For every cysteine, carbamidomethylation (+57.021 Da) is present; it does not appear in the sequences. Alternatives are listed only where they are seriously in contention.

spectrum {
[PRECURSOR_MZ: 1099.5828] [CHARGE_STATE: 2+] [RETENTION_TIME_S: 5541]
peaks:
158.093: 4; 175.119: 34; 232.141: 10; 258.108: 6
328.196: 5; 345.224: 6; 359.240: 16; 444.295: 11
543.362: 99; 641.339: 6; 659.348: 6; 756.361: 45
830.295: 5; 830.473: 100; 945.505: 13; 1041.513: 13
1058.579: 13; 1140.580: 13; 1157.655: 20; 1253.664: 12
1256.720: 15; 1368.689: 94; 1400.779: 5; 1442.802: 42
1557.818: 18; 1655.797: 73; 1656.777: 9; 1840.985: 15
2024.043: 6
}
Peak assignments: y1 = 175.119, y2 = 232.141, y3 = 345.224, y4 = 444.295, y5 = 543.362, y8 = 830.473, y9 = 945.505, y10 = 1058.579, y11 = 1157.655, y12 = 1256.720, y13 = 1442.802, y14 = 1557.818, b3 = 258.108, b6 = 641.339, b7 = 756.361, b9 = 1041.513, b10 = 1140.580, b11 = 1253.664, b12 = 1368.689, b15 = 1655.797, b19 = 2024.043, y1-NH3 = 158.093, y3-NH3 = 328.196
Hits:
  AGEVQRDWVVIDATDVVLGR (prob. 99%)
Mods: none | Chemical formula: C96H156N28O31 | Precursor error: +0.9 ppm | Observed mass: 2197.151 Da | Residues whose order the peaks leave open: A1-E3, V4-R6, A13-D15

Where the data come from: Sample organism: Microbacterium sp. The sample: strain: HG3. The protease here was trypsin. The mass spectrometer used for acquisition was Q Exactive HF.